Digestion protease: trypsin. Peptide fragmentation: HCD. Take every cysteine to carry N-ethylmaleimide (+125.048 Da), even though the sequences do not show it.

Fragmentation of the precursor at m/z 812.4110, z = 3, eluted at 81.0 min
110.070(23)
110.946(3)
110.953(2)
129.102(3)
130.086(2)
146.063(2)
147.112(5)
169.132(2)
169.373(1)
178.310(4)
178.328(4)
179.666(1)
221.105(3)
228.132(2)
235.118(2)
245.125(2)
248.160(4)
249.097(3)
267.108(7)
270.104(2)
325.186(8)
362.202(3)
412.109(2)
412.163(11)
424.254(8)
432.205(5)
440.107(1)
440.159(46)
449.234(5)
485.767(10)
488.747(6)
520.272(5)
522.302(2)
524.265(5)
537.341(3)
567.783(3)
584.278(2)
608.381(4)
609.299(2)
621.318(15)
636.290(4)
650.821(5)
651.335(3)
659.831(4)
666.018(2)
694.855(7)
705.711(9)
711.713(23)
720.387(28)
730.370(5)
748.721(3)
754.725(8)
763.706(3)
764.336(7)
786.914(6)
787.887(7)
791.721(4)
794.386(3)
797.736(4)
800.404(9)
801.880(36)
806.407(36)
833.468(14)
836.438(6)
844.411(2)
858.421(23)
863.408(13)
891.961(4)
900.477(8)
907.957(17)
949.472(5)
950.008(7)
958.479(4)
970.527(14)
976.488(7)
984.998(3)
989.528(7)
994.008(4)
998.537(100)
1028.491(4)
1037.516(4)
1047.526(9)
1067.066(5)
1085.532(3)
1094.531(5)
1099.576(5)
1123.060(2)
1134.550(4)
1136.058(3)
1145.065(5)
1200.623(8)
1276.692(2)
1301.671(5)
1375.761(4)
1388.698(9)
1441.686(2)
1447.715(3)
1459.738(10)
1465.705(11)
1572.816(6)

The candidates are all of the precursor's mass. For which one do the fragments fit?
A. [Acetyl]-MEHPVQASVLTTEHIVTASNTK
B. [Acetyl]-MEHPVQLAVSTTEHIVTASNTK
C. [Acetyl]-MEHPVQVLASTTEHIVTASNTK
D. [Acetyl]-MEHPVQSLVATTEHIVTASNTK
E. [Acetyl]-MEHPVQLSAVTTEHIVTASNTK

Option C, [Acetyl]-MEHPVQVLASTTEHIVTASNTK.

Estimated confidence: secure
Fragment ions: immonium H 110.070, y1-H2O 129.102, y1-NH3 130.086, a1 146.063, y1 147.112, int VQ 228.132, int HP 235.118, y2 248.160, int EH-H2O 249.097, int EH 267.108, int PVQ 325.186, y3 362.202, a3 412.163, int PVQV 424.254, b7++ 432.205, b3 440.159, y4 449.234, y9++ 485.767, b8++ 488.747, y5 520.272, b9++ 524.265, int PVQVL 537.341, b10++ 567.783, b11-H2O++ 609.299, y6 621.318, y12++ 651.335, b12-H2O++ 659.831, y13++ 694.855, y20+++ 711.713, y7 720.387, y14++ 730.370, y21+++ 754.725, b6 764.336, y15++ 786.914, b14++ 801.880, p-H2O+++ 806.407, y8 833.468, y16++ 836.438, b15++ 858.421, b7 863.408, y17-NH3++ 891.961, y17++ 900.477, b16++ 907.957, b17-H2O++ 949.472, y18++ 950.008, b17++ 958.479, y9 970.527, b8 976.488, b18-H2O++ 984.998, y19-H2O++ 989.528, b18++ 994.008, y19++ 998.537, b19++ 1037.516, b9 1047.526, y20++ 1067.066, b20-H2O++ 1085.532, b20++ 1094.531, y10 1099.576, b10 1134.550, b21-H2O++ 1136.058, b21++ 1145.065, y11 1200.623, y12 1301.671, y13 1388.698, y14 1459.738, b13 1465.705, y15 1572.816